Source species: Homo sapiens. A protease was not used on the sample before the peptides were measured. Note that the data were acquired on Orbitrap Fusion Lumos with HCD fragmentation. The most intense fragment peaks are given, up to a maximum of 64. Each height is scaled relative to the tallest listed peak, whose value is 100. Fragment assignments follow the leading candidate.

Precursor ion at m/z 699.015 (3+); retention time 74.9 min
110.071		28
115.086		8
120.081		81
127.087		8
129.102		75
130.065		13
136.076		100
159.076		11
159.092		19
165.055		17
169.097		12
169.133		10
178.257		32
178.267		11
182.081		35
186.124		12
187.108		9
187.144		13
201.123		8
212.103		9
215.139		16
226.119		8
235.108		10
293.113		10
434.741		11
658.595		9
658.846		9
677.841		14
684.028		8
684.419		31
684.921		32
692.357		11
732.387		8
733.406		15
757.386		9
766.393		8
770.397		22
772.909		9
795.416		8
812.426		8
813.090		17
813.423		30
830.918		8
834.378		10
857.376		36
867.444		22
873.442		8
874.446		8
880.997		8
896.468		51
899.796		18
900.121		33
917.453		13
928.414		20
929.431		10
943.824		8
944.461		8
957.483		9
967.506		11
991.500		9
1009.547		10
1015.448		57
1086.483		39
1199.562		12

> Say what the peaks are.
182.081: y1 | 857.376: y6 | 928.414: y7 | 1015.448: y8 | 1086.483: y9 | 1199.562: y10 | 215.139: b2 | 733.406: b6 | 896.468: b7 | 1009.547: b8 | 957.483: b16++ | 293.113: y2-H2O | 187.144: a2 | 159.076: TG internal | 186.124: GK internal | 120.081: Imm-F | 136.076: Imm-Y | 159.092: Imm-W

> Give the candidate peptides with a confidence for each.
#1 ITGKWFYIASAFRNEEY	99%

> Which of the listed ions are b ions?
b2, b6, b7, b8 and b16.

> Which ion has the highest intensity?
At m/z 136.076: Imm-Y, corresponding to the immonium ion of tyrosine.

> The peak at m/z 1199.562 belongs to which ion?
At m/z 1199.562: y10, corresponding to the last 10 residues (IASAFRNEEY), charge 1+.

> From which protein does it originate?
Alpha-1-acid glycoprotein 2 (ORM2, P19652), residues 39 to 55 (shared; other genes: 1).